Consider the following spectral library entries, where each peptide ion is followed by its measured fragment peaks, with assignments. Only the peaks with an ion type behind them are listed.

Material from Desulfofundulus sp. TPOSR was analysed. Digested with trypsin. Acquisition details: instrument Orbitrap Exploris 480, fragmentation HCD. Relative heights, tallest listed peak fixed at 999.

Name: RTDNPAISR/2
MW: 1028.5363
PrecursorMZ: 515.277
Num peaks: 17
112.088 92 Imm-R-NH3
157.108 68 y1-H2O
175.119 345 y1
245.125 102 y2-NH3
292.646 70 b5(2+)
328.161 67 b6(2+)
373.179 402 b3
487.225 161 b4
506.277 486 prec-H2O(2+)
506.765 999 prec-NH3(2+)
543.325 134 y5
655.317 242 b6
657.370 612 y6
768.396 205 b7
772.399 90 y7
855.434 96 b8
873.450 195 y8
Match confidence: confident, 99%